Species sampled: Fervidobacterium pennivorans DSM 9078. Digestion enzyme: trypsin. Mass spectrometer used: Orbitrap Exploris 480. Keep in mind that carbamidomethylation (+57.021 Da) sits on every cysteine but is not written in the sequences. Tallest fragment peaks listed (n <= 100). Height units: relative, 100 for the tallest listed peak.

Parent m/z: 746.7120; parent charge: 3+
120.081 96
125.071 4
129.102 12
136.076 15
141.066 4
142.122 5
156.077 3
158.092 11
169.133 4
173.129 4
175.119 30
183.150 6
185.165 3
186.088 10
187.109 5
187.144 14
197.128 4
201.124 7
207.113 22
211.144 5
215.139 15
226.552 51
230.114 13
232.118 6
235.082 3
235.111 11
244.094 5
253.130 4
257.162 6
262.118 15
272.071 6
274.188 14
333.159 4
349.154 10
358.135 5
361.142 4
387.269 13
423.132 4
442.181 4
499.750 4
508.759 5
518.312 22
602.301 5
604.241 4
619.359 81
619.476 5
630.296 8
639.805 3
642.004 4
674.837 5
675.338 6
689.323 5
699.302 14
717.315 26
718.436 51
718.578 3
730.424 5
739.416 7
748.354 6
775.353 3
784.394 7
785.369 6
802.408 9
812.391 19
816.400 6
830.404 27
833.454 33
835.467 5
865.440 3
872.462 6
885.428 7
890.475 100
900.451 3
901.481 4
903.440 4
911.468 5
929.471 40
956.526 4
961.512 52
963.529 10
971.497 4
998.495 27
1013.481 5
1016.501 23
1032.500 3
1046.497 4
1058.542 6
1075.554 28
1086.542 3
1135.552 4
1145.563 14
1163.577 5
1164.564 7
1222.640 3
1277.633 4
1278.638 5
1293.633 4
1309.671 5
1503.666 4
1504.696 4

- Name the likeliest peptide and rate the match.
  ITYDHSIVSFNAGDVTMIVR
Chance of being right: 99%
Next best: none

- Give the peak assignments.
  120.08 [immonium F]; 136.08 [immonium Y]; 158.09 [y1-NH3]; 173.13 [int(SI-CO)]; 175.12 [y1]; 186.09 [int(NA)]; 187.11 [int(VS)]; 187.14 [a2]; 197.13 [b2-H2O]; 201.12 [int(SI)]; 215.14 [b2]; 244.09 [int(AGD)]; 257.16 [y2-NH3]; 262.12 [int(FN)]; 274.19 [y2]; 358.14 [int(NAGD)]; 387.27 [y3]; 499.75 [b9-H2O 2+]; 508.76 [b9 2+]; 518.31 [y4]; 619.36 [y5]; 630.30 [b5]; 674.84 [b12 2+]; 675.34 [y18 3+]; 689.32 [a6]; 699.30 [b6-H2O]; 717.32 [b6]; 718.44 [y6]; 802.41 [a7]; 812.39 [b7-H2O]; 830.40 [b7]; 833.45 [y7]; 872.46 [y8-H2O]; 890.48 [y8]; 901.48 [a8]; 911.47 [b8-H2O]; 929.47 [b8]; 961.51 [y9]; 998.50 [b9-H2O]; 1016.50 [b9]; 1032.50 [b19 2+]; 1058.54 [y10-NH3]; 1075.55 [y10]; 1145.56 [b10-H2O]; 1163.58 [b10]; 1222.64 [y11]; 1277.63 [b11]; 1278.64 [b11 iso1]; 1309.67 [y12]; 1503.67 [b14-NH3]